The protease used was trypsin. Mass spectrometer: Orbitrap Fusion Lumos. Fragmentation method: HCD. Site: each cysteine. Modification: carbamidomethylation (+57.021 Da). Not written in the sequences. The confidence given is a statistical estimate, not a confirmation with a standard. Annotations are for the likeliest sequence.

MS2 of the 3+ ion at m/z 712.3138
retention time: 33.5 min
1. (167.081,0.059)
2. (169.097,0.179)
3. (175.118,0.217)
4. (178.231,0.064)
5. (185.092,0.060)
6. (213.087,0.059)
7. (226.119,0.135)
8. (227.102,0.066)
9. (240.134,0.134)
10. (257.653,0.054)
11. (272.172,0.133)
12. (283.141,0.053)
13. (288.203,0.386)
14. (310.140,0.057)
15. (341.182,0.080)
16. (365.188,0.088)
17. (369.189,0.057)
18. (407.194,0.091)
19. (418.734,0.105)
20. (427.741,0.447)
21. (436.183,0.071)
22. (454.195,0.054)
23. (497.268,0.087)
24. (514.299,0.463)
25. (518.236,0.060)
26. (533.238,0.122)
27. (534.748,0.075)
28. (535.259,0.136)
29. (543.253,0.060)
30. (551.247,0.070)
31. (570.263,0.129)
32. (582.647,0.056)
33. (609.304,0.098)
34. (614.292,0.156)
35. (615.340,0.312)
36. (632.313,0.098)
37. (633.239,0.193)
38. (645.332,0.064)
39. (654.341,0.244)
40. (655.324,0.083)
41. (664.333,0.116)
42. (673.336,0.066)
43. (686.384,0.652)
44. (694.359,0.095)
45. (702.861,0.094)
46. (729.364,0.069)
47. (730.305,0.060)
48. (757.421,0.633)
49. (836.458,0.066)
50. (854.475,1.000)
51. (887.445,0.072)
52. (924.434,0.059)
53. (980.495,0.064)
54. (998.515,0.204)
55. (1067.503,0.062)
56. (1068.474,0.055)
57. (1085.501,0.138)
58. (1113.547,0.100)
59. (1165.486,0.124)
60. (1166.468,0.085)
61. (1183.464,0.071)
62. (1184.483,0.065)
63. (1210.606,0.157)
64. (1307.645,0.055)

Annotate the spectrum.
y_1 +R	175.118
y_2 +I	288.203
y_4 +PE	514.299
y_4++	257.653
y_5 +T	615.340
y_6 +A	686.384
y_7 +A	757.421
y_8 +P	854.475
y_8++	427.741
y_11 +DGS	1113.547
y_12 +P	1210.606
y_14++ +PP	702.861
y_4-NH3	497.268
y_8-H2O	836.458
y_8-H2O++	418.734
y_13-H2O++	645.332
b_3-NH3	283.141
b_4-H3PO4	369.189
b_6-H3PO4	633.239
a_3	272.172
int. SP-H2O	167.081
int. PA	169.097
int. SP	185.092
int. PD	213.087
int. PE	227.102
int. PAA	240.134
int. PPD	310.140
int. PAAT	341.182
int. PPPD	407.194
int. PPDGS	454.195
int. PPPDGS	551.247

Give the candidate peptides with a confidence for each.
{"GNKS(ph)PS(ph)PPPDGSPAATPEIR": 0.99}

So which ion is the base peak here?
Ion y_8 is the peak at m/z 854.475: the last 8 residues (PAATPEIR), charge 1+.

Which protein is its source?
Myc box-dependent-interacting protein 1 (Bin1, O08539), residues 293 to 312.